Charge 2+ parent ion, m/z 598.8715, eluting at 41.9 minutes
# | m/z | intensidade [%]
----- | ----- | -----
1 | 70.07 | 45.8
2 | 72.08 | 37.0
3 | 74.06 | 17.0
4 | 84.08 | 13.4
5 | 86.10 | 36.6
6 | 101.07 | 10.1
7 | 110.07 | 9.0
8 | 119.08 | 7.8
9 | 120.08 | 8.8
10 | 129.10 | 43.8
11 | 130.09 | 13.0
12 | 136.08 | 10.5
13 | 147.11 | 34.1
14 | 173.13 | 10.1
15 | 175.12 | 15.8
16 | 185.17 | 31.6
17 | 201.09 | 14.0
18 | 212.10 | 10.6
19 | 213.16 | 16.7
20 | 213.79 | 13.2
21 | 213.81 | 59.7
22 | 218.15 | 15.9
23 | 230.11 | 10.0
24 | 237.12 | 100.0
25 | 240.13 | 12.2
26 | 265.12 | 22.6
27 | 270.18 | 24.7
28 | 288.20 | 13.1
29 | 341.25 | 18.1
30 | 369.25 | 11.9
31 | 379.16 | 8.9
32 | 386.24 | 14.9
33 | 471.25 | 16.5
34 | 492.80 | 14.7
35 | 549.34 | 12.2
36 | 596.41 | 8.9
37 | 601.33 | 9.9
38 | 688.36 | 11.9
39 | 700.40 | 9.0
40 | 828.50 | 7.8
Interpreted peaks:
y1: 147.11
y2: 218.15
y4: 386.24
y6: 601.33
y7: 700.40
y8: 828.50
y10(2+): 492.80
y11(2+): 549.34
b2: 213.16
b3: 270.18
b4: 369.25
b6: 596.41
y1-H2O: 129.10
y1-NH3: 130.09
a2: 185.17
a4: 341.25
int. NP: 212.10
int. PAA: 240.13
imm P: 70.07
imm V: 72.08
imm T: 74.06
imm K-NH3: 84.08
imm L/I: 86.10
Putative IDs:
  VLGVKVTNPAAK	99%
Modifications: none
Chemical formula: C54H97N15O15
Mass error: -0.3 ppm
Explained intensity: 57%
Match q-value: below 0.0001
Organism: Cryptococcus neoformans
Order taken from the database: T7-N8, P9-A10

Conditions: Sample species: Cryptococcus neoformans VNI. The sample: strain: clinical isolate 2807 (VNI); material: cytoplasmic protein extract of yeast cells; medium: minimal medium. Proteins were subjected to digestion with trypsin. Acquisition instrument: Q Exactive HF.